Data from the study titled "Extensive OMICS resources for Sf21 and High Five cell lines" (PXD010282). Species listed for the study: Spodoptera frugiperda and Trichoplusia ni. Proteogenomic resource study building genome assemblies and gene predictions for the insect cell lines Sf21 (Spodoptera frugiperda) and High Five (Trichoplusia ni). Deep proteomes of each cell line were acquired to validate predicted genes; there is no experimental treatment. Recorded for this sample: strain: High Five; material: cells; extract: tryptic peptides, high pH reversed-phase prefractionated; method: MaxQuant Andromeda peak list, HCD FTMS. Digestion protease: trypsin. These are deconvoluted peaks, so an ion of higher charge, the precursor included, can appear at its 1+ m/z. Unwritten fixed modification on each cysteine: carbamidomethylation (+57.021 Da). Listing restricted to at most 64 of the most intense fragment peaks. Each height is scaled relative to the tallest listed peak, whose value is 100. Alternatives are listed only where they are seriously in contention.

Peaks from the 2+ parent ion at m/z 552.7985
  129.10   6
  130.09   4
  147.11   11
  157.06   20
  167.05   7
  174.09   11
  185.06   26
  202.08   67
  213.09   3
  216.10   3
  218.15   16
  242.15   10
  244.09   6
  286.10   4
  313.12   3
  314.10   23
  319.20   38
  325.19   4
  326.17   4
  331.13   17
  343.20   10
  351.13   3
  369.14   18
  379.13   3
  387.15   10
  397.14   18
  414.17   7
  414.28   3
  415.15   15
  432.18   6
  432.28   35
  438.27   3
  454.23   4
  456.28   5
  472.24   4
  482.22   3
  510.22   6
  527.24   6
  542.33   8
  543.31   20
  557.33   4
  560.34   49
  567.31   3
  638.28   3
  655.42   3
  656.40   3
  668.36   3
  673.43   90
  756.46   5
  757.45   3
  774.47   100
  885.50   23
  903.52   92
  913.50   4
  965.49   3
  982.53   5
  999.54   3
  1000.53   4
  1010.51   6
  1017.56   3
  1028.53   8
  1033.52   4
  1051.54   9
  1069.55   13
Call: SNETLQLTAK, 0.99
Modifications: none; Bond coverage: 9 of 9; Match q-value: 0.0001; Source protein: Oligomycin sensitivity conferral protein (LOC113498303, A0A7E5W0L8); Organism: Trichoplusia ni; Residues the ladder does not order: none
Labelled peaks:
y1	147.11
y2	218.15
y3	319.20
y4	432.28
y5	560.34
y6	673.43
y7	774.47
y8	903.52
y9	1017.56
b2	202.08
b3	331.13
y1-18	129.10
y1-17	130.09
y5-18	542.33
y5-17	543.31
y6-18	655.42
y6-17	656.40
y7-18	756.46
y8-18	885.50
y9-18	999.54
y9-17	1000.53
b2-17	185.06
b3-18	313.12
b3-17	314.10
b4-18	414.17
b4-17	415.15
a2	174.09
internal NE-28	216.10
internal LQ	242.15
internal NE	244.09
internal TLQ-18	325.19
internal TLQ	343.20
internal TLQL	456.28
internal ETLQ	472.24